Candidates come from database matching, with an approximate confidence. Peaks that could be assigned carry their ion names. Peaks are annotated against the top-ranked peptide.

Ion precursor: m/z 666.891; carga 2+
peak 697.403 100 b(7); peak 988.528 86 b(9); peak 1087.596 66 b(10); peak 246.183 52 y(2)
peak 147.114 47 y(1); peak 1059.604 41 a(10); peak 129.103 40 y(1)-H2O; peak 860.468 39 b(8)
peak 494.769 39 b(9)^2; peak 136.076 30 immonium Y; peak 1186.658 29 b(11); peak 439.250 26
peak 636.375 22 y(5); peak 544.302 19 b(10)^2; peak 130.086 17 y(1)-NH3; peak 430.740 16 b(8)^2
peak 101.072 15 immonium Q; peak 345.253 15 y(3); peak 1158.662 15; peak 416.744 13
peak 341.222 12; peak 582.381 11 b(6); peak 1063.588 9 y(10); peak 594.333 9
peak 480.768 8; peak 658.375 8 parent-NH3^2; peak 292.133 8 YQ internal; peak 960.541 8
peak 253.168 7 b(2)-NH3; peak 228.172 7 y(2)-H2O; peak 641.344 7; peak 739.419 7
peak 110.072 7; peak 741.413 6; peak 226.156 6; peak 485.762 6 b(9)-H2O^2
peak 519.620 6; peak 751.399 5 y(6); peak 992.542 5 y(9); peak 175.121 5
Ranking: {"LRAAGIDYQVVK": 0.99}
PTMs: none
Chemical formula: C60H101N17O17
Calculated mass: 1331.7561 Da
Intensity explained: 85%
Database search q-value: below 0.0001
From protein: Large ribosomal subunit protein uL10 (rplJ, A0A4P6HP54)
Measured neutral mass: 1331.767 Da
Order not fixed by the main ion series: L1-R2, A4-I6

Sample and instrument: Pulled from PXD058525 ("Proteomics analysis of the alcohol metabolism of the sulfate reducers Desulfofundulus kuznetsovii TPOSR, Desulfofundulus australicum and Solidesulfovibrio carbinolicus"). Recorded for this sample: material: cells; genotype: wild type; treatment: electron donor: ethanol; dose: 20 mM; medium: sulfate basal medium with cobalt and vitamin B12; time: mid-exponential phase. Proteolysis was carried out with trypsin. Recorded with HCD fragmentation (instrument: Orbitrap Exploris 480).